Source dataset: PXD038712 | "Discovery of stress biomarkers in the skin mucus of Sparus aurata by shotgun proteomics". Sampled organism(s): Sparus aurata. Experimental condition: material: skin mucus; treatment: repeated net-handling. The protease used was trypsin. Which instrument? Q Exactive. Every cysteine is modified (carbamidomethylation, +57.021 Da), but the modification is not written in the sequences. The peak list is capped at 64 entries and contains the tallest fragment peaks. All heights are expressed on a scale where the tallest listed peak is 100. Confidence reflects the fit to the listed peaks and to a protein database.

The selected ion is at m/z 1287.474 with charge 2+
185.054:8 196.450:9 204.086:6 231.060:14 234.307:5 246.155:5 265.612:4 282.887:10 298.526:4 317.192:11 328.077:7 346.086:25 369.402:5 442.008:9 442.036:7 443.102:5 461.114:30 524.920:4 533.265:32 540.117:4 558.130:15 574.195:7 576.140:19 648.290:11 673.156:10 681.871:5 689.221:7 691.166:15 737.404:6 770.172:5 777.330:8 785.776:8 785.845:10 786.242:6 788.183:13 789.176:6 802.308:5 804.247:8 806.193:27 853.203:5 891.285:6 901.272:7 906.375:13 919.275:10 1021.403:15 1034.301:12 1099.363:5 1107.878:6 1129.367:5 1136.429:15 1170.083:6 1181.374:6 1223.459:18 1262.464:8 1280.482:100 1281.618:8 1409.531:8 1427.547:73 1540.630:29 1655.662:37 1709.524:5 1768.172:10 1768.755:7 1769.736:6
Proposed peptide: DDDDDDDIDLFGSDDEEDSEAAR, probability 0.99
PTMs: none; Formula: C100H144N26O54; Monoisotopic mass: 2572.9321 Da; Bond coverage: 19 of 22; Protein match: Elongation factor 1-beta (EEF1B2, A0A671YXD7); Location: 97-119; Precursor neutral mass: 2572.933 Da; Residues the ladder does not order: S19-E20, A22-R23
Ions assigned:
1280.482 → y12
1427.547 → y13
1655.662 → y15
533.265 → y5
461.114 → b4
1540.630 → y14
806.193 → b7
346.086 → b3
576.140 → b5
1223.459 → y11
558.130 → b5-H2O
691.166 → b6
1136.429 → y10
1021.403 → y9
231.060 → b2
906.375 → y8
788.183 → b7-H2O
1034.301 → b9
317.192 → y3
648.290 → y6
919.275 → b8
673.156 → b6-H2O
1409.531 → y13-H2O
777.330 → y7
1262.464 → y12-H2O
901.272 → b8-H2O
328.077 → b3-H2O
1768.755 → y16
891.285 → a8
443.102 → b4-H2O
246.155 → y2
1129.367 → b10-H2O